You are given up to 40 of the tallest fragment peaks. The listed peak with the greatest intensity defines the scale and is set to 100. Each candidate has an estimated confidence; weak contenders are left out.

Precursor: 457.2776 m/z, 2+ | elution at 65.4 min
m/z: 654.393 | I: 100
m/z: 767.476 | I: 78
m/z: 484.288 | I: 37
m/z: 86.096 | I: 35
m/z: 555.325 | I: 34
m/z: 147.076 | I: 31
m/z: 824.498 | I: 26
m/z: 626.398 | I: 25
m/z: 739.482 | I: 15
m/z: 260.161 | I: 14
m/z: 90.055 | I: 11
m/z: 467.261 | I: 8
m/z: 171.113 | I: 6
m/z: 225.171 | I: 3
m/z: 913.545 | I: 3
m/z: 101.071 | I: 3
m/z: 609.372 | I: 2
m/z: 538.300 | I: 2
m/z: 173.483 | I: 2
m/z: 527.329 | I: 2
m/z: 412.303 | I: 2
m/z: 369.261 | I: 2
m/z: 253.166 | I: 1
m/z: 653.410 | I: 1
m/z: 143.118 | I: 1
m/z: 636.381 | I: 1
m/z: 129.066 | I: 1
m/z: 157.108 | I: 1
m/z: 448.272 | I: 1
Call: RLVDAVLGA
ID confidence: 99%
Lower-ranked matches: none
Calculated mass: 912.5393 Da
Precursor error: +1.5 ppm
Matched intensity: 97%
Backbone bonds with an ion: 6 of 8
Protein: Protein deacetylase HDAC6 (HDAC6, Q9UBN7)
Position in protein: 193-201
Protein's organism: Homo sapiens
Precursor neutral mass: 912.541 Da
Labelled peaks:
m/z: 654.393 | I: 100 [b6]
m/z: 767.476 | I: 78 [b7]
m/z: 484.288 | I: 37 [b4]
m/z: 86.096 | I: 35 [imm. L/I]
m/z: 555.325 | I: 34 [b5]
m/z: 147.076 | I: 31 [y2]
m/z: 824.498 | I: 26 [b8]
m/z: 626.398 | I: 25 [a6]
m/z: 739.482 | I: 15 [a7]
m/z: 260.161 | I: 14 [y3]
m/z: 90.055 | I: 11 [y1]
m/z: 467.261 | I: 8 [b4-17]
m/z: 171.113 | I: 6 [int AV]
m/z: 225.171 | I: 3 [unassigned]
m/z: 913.545 | I: 3 [precursor]
m/z: 101.071 | I: 3 [unassigned]
m/z: 609.372 | I: 2 [unassigned]
m/z: 538.300 | I: 2 [b5-17]
m/z: 173.483 | I: 2 [unassigned]
m/z: 527.329 | I: 2 [a5]
m/z: 412.303 | I: 2 [unassigned]
m/z: 369.261 | I: 2 [b3]
m/z: 253.166 | I: 1 [b2-17]
m/z: 653.410 | I: 1 [unassigned]
m/z: 143.118 | I: 1 [int AV-28]
m/z: 636.381 | I: 1 [b6-18]
m/z: 129.066 | I: 1 [y2-18]
m/z: 157.108 | I: 1 [unassigned]
m/z: 448.272 | I: 1 [precursor-18^2]

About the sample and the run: The sample was sourced from Homo sapiens. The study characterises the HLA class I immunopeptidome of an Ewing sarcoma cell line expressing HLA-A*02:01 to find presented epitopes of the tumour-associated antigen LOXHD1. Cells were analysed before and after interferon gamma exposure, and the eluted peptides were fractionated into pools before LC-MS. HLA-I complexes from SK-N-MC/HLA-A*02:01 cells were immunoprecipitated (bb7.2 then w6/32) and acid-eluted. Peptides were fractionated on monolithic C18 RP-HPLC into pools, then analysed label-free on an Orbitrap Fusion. Conditions of this sample: run type: fraction series; strain: SK-N-MC expressing HLA-A*02:01; material: cells; health: Ewing sarcoma; treatment: untreated; extract: HLA class I peptides (bb7.2 immunoprecipitation); fraction: 10. Protease digestion: not performed. MS/MS acquired on Orbitrap Fusion.